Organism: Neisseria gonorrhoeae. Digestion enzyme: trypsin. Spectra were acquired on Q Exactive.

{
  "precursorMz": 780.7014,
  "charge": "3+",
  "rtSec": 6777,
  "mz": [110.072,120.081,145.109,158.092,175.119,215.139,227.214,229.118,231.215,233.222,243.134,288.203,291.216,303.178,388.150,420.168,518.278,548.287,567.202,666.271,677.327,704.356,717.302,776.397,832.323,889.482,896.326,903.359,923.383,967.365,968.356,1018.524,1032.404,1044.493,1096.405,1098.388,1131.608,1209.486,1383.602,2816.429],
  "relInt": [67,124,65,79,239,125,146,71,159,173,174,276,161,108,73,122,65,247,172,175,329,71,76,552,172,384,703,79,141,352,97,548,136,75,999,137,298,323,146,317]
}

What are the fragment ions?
{"y1": 175.119, "y2": 288.203, "y4": 548.287, "y5": 677.327, "y6": 776.397, "y7": 889.482, "y8": 1018.524, "y9": 1131.608, "b2": 420.168, "b3": 567.202, "b4": 666.271, "b6": 896.326, "b7": 967.365, "b8": 1096.405, "b9": 1209.486, "y1-NH3": 158.092, "b5-CH4SO": 717.302, "b6-CH4SO": 832.323, "b7-CH4SO": 903.359, "b8-CH4SO": 1032.404, "int EL-CO": 215.139, "int VE": 229.118, "int EL": 243.134, "intact tag": 145.109}

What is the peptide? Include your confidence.
(+144.10)-C(+57.02)DM(+15.99)VDDAELLELVEMEIR (99%)

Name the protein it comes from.
Elongation factor Tu (tuf1, Q5F5Q8), residues 138 to 155.